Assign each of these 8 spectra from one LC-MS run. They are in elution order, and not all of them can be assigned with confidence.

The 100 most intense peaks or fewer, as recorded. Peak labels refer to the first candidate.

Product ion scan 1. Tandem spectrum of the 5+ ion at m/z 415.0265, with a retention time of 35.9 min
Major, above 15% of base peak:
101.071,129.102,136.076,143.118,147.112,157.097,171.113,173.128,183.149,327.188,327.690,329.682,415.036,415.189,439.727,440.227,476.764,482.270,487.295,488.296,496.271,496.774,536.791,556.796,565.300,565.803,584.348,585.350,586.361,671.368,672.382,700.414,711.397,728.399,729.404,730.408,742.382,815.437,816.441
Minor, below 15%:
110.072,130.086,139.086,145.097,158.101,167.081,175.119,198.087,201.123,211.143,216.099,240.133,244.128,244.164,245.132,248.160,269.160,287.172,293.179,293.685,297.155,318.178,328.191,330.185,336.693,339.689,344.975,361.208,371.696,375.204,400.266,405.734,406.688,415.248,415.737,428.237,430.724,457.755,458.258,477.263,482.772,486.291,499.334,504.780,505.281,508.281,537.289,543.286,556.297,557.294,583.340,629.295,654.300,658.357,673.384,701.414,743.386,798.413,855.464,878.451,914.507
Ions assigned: y1 at 147.112, y2 at 248.160, y5 at 543.286, y7 at 742.382, y7^2 at 371.696, y8 at 855.464, y8^2 at 428.237, y9^2 at 476.764, y9^3 at 318.178, b1 at 157.097, b6^2 at 339.689, b7^2 at 375.204, b8 at 878.451, b8^2 at 439.727, b9^2 at 496.271, y1-NH3 at 130.086, b8-H2O^2 at 430.724, a1 at 129.102, imm. Q at 101.071, imm. H at 110.072, b8^2 M+1 at 440.227, y9^2 M+1 at 477.263, b9^2 M+1 at 496.774, y7 M+1 at 743.386
Candidate: [Formyl]-KKGQHAAEIQPLAQSHATK [55%]; K[Formyl]KGQHAAEIQPLAQSHATK [25%]
The doubt is over which residue is modified.

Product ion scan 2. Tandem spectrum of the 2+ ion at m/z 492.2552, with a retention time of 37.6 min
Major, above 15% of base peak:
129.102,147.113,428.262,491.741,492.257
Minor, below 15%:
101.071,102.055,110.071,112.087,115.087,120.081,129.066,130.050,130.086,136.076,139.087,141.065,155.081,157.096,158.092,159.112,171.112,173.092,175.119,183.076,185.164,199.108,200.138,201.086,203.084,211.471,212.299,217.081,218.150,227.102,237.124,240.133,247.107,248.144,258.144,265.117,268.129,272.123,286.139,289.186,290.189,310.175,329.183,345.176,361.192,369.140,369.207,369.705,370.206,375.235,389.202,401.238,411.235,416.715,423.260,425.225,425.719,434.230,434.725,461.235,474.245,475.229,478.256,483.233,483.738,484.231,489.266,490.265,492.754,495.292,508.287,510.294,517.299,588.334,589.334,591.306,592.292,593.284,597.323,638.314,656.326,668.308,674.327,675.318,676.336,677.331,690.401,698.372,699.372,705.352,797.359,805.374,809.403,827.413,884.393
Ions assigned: y1 at 147.113, y2 at 310.175, y3 at 423.260, y4 at 510.294, y5 at 597.323, y6 at 698.372, y7 at 827.413, b1 at 157.096, b2 at 286.139, b6 at 674.327, y1-NH3 at 130.086, y7-H2O at 809.403, b2-H2O at 268.129, b5-H2O^2 at 272.123, b6-H2O at 656.326, a1 at 129.102, a2 at 258.144, prec^2 at 492.257, internal-TSSL at 389.202, imm. E at 102.055, imm. Y at 136.076, prec^2 M+1 at 492.754, y6 M+1 at 699.372
Candidate: [Formyl]-KETSSLYK [90%]
Share of listed intensity explained: 46%
Backbone bonds with an ion: 7 of 7

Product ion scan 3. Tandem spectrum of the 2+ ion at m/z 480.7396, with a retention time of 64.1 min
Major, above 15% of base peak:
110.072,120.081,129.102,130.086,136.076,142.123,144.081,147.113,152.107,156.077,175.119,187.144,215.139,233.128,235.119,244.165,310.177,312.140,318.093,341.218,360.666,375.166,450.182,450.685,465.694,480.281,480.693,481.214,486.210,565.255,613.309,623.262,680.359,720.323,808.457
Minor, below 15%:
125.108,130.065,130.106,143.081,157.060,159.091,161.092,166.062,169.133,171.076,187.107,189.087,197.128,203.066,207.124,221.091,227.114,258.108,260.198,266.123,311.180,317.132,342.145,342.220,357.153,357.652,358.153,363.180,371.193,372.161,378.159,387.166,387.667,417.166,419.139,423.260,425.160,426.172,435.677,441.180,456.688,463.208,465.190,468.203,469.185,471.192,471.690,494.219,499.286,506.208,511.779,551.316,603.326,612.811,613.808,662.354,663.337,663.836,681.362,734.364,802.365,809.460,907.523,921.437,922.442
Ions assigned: y1 at 156.077, y2 at 227.114, y4 at 486.210, y5^2 at 312.140, y6 at 720.323, y6^2 at 360.666, b5 at 603.326, b6 at 734.364, y4-H2O at 468.203, y4-NH3 at 469.185, y7-NH3 at 802.365, imm. H at 110.072
Candidate: [Formyl]-LVPHQMAH [90%]
Share of listed intensity explained: 17%
Backbone bonds with an ion: 6 of 7

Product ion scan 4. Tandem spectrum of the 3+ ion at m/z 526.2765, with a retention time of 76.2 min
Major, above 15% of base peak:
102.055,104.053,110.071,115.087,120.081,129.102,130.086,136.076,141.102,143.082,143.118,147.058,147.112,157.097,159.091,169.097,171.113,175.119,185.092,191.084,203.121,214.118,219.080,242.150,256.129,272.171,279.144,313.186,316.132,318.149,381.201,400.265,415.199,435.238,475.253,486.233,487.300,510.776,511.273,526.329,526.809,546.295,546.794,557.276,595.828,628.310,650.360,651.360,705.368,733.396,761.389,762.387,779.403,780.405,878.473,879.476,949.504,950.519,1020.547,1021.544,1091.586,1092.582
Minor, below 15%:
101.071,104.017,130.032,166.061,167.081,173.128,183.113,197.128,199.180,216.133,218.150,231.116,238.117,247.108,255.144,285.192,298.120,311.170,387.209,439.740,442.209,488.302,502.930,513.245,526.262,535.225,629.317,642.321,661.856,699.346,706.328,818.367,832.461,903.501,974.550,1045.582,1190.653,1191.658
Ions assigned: y1 at 175.119, y2 at 272.171, y3 at 400.265, y4 at 487.300, y5 at 650.360, y6 at 779.403, y7 at 878.473, y7^2 at 439.740, y8 at 949.504, y8^2 at 475.253, y9 at 1020.547, y9^2 at 510.776, y10 at 1091.586, y10^2 at 546.295, y11 at 1190.653, y11^2 at 595.828, b2 at 169.097, b3 at 256.129, b5 at 486.233, b6 at 557.276, b7 at 628.310, b8 at 699.346, y2-NH3 at 255.144, y6-H2O at 761.389, y6-H2O^2 at 381.201, b3-H2O at 238.117, a2 at 141.102, internal-AA-CO at 115.087, internal-AA at 143.082, internal-VA-CO at 143.118, internal-PS-CO at 157.097, internal-PS-H2O at 167.081, internal-VA at 171.113, internal-PS at 185.092, internal-SM-CO at 191.084, internal-MV-CO at 203.121, internal-AAA at 214.118, internal-SK at 216.133, internal-SM at 219.080, internal-MV at 231.116, internal-VAA at 242.150, internal-PSM-H2O at 298.120, internal-SKP at 313.186, internal-PSM at 316.132, internal-SMV at 318.149, internal-PSMV at 415.199, imm. M at 104.053, imm. Y at 136.076, y4 M+1 at 488.302, y10^2 M+1 at 546.794, b7 M+1 at 629.317, y5 M+1 at 651.360, y6-H2O M+1 at 762.387, y6 M+1 at 780.405, y7 M+1 at 879.476, y9 M+1 at 1021.544, y10 M+1 at 1092.582, y11 M+1 at 1191.658
Candidate: APSMVAAAVT[Formyl]YSKPR [90%]
Share of listed intensity explained: 72%
Backbone bonds with an ion: 13 of 14

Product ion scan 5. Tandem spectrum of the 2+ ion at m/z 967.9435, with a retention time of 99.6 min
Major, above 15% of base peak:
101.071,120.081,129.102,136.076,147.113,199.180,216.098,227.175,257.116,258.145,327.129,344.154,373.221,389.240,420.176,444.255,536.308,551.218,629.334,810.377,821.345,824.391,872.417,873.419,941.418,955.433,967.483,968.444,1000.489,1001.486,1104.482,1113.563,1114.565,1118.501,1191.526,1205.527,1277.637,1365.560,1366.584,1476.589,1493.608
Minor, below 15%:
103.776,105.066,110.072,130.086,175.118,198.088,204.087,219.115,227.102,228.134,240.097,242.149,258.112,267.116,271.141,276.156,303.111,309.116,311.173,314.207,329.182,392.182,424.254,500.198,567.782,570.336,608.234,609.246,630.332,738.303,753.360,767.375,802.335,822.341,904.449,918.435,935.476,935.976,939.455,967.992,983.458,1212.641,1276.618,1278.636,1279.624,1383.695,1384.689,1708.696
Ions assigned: y1 at 147.113, y2 at 276.156, y3 at 389.240, y4 at 536.308, y6 at 753.360, y7 at 810.377, y8 at 941.418, y9 at 1104.482, y10 at 1191.526, y11 at 1365.560, y12 at 1493.608, y14 at 1708.696, b2 at 227.175, b3 at 314.207, y1-H2O at 129.102, y1-NH3 at 130.086, y2-H2O at 258.145, y12-NH3 at 1476.589, y12-H2O^2 at 738.303, y13-H2O^2 at 802.335, b4-H2O at 424.254, a2 at 199.180, internal-LSQ-H2O at 311.173, internal-LSQ at 329.182, internal-SQQ at 344.154, imm. Q at 101.071, imm. F at 120.081, imm. Y at 136.076
Candidate: LLSQQC[Propionamide]SYMGGC[Carbamidomethyl]FLEK [90%]
Share of listed intensity explained: 38%
Backbone bonds with an ion: 13 of 15

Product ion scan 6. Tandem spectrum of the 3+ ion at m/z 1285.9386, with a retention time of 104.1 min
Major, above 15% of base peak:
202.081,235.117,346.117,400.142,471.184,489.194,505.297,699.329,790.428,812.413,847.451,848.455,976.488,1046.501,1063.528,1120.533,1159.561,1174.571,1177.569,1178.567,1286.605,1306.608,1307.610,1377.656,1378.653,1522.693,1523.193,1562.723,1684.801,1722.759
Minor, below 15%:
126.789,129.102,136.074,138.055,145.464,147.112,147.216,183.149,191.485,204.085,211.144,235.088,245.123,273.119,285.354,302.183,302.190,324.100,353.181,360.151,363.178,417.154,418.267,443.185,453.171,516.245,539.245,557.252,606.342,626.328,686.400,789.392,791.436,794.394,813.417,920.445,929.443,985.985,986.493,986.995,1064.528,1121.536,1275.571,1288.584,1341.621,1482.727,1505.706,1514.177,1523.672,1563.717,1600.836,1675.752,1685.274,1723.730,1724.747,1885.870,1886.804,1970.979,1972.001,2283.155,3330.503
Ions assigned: y1 at 147.112, y4 at 418.267, y5 at 505.297, y6 at 606.342, y8 at 790.428, y9 at 847.451, y10 at 976.488, y11 at 1063.528, y12 at 1120.533, y13 at 1177.569, y14 at 1306.608, y15 at 1377.656, y16 at 1505.706, y17 at 1562.723, y18 at 1722.759, y26^2 at 1341.621, y29^2 at 1522.693, b3 at 202.081, b4 at 273.119, b5 at 360.151, b6 at 489.194, b8 at 699.329, b9 at 812.413, b12 at 1174.571, b18^2 at 929.443, b19 at 1970.979, b19^2 at 985.985, y1-H2O at 129.102, y11-NH3 at 1046.501, y13-H2O at 1159.561, y14-H2O at 1288.584, y29-NH3^2 at 1514.177, b6-H2O at 471.184, b9-H2O at 794.394, b15-NH3 at 1482.727, b18-H2O^2 at 920.445, a4 at 245.123, internal-PL-CO at 183.149, internal-PL at 211.144, internal-PH at 235.117, internal-YC[Carbamidomethyl] at 324.100, internal-C[Carbamidomethyl]GQ at 346.117, internal-PHQ at 363.178, internal-C[Carbamidomethyl]GQA at 417.154, internal-PLLPHQ at 686.400, imm. Y at 136.074, y8 M+1 at 791.436, b9 M+1 at 813.417, y9 M+1 at 848.455, b19^2 M+1 at 986.493, b19^2 M+2 at 986.995, y11 M+1 at 1064.528, y12 M+1 at 1121.536, y13 M+1 at 1178.567, y14 M+1 at 1307.610, y15 M+1 at 1378.653, y29^2 M+1 at 1523.193, y17 M+1 at 1563.717
Candidate: SGGASEPLLPHQPS[Formyl]LETQLYC[Carbamidomethyl]GQAEGGSEGPSTSGTLK [65%]; SGGASEPLLPHQPSLET[Formyl]QLYC[Carbamidomethyl]GQAEGGSEGPSTSGTLK [20%]
The doubt is over which residue is modified.

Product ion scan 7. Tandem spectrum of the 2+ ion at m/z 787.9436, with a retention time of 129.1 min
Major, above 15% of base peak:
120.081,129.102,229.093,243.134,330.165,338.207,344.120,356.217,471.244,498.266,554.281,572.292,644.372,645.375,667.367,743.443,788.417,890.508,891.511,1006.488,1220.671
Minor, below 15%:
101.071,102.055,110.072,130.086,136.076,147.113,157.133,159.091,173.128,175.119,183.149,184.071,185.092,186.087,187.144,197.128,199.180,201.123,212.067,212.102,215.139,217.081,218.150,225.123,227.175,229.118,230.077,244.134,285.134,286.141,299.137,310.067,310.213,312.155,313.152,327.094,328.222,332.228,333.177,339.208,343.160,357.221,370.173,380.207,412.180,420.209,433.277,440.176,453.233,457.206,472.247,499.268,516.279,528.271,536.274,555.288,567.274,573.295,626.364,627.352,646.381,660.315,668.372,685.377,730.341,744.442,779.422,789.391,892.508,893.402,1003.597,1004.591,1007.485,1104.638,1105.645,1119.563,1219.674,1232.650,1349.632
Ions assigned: y1 at 147.113, y3 at 332.228, y4 at 433.277, y6 at 644.372, y7 at 743.443, y8 at 890.508, y9 at 1003.597, y10 at 1104.638, y11 at 1219.674, b2 at 243.134, b3 at 356.217, b4 at 471.244, b5 at 572.292, b6 at 685.377, y1-H2O at 129.102, y1-NH3 at 130.086, y6-H2O at 626.364, b2-H2O at 225.123, b3-H2O at 338.207, b4-H2O at 453.233, b5-H2O at 554.281, b6-H2O at 667.367, a2 at 215.139, a3 at 328.222, prec-NH3^2 at 779.422, internal-VP at 197.128, internal-LD-CO at 201.123, internal-PN at 212.102, internal-DT at 217.081, internal-LD at 229.118, internal-TLD-H2O at 312.155, internal-PNT at 313.152, internal-TLD at 330.165, internal-PNTG at 370.173, internal-PNTGK at 498.266, imm. F at 120.081, b3-H2O M+1 at 339.208, b3 M+1 at 357.221, b4 M+1 at 472.247, internal-PNTGK M+1 at 499.268, b5-H2O M+1 at 555.288, b5 M+1 at 573.295, y6 M+1 at 645.375, y6 M+2 at 646.381, b6-H2O M+1 at 668.372, y7 M+1 at 744.442, y8 M+1 at 891.511, y8 M+2 at 892.508, y10 M+1 at 1105.645
Candidate: [Formyl]-LTLDTIFVPNTGKK [80%]; LT[Formyl]LDTIFVPNTGKK [5%]
The doubt is over which residue is modified.

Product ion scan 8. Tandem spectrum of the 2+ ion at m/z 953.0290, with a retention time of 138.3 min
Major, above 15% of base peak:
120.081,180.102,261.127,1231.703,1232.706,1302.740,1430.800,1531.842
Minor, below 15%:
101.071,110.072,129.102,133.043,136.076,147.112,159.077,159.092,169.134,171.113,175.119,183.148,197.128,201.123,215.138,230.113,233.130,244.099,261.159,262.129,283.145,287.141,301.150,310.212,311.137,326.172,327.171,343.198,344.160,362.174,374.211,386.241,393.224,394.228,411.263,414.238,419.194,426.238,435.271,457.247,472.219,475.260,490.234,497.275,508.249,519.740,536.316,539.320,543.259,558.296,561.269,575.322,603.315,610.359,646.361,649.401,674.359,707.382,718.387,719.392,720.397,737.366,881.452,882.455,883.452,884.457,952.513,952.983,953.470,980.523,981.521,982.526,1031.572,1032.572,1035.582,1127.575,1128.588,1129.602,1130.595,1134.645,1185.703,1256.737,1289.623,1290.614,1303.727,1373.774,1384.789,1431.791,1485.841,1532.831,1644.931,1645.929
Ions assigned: y1 at 175.119, y3 at 435.271, y4 at 536.316, y5 at 649.401, y9 at 1035.582, y10 at 1134.645, y11 at 1231.703, y12 at 1302.740, y13 at 1373.774, y14 at 1430.800, y15 at 1531.842, y16 at 1644.931, b2 at 261.127, b3 at 374.211, b4 at 475.260, b6 at 603.315, b7 at 674.359, y14-NH3^2 at 707.382, b2-CH4SO at 197.128, b3-CH4SO at 310.212, b4-CH4SO at 411.263, b4-H2O at 457.247, b6-CH4SO at 539.320, b7-CH4SO at 610.359, a2 at 233.130, a6 at 575.322, a7 at 646.361, internal-TG at 159.077, internal-TV at 201.123, internal-IT at 215.138, internal-TGA at 230.113, internal-FL at 261.159, internal-TGAA at 301.150, internal-ITGA at 343.198, internal-M[Oxidation]IT at 362.174, internal-M[Oxidation]ITG at 419.194, imm. F at 120.081, b2 M+1 at 262.129, y11 M+1 at 1232.706, y16 M+1 at 1645.929
Candidate: LM[Oxidation]ITGAAPVS[Formyl]ATVLTFLR [45%]; LM[Oxidation]ITGAAPVSAT[Formyl]VLTFLR [40%]
The doubt is over which residue is modified.

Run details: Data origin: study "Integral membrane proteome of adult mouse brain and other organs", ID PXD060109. Sample organism: Mus musculus. The enzyme used for digestion was trypsin.